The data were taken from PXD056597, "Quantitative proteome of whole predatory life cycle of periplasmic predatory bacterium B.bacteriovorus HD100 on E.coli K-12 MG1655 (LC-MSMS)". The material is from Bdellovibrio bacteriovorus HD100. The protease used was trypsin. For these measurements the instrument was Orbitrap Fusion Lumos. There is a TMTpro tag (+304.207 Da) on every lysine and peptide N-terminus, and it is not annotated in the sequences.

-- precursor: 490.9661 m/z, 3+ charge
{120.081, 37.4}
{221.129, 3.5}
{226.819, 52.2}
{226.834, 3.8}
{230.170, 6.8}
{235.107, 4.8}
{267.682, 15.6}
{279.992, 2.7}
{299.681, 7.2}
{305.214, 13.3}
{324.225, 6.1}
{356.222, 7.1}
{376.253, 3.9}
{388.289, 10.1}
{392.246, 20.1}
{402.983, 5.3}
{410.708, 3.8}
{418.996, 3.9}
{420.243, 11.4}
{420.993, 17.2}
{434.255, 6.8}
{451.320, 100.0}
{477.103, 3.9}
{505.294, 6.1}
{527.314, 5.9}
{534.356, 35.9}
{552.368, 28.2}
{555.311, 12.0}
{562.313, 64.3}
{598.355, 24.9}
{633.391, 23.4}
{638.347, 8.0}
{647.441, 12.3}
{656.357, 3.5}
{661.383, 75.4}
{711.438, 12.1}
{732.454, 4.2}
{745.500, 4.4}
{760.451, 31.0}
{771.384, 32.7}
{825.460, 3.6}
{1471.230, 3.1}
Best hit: EAGVVLM(ox)K
Chance of being right: 0.99
Modified residues: oxidation on M7
Elemental formula: C53[13C]14H117N11[15N]4O18S
Theoretical neutral mass: 1469.8773 Da
Intensity explained: 60%
Cleavages seen: 7 of 7
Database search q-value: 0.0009
From protein: Adenylosuccinate lyase (purB, Q6MLQ8)
Protein's organism: Bdellovibrio bacteriovorus
Residues the ladder does not order: none
Assignments:
267.682 → y2-CH4SO²⁺
299.681 → y2²⁺
305.214 → intact tag
324.225 → y3-CH4SO²⁺
356.222 → y3²⁺
434.255 → b1
451.320 → y1
505.294 → b2
534.356 → y2-CH4SO
562.313 → b3
598.355 → y2
633.391 → a4
647.441 → y3-CH4SO
661.383 → b4
711.438 → y3
732.454 → a5
760.451 → b5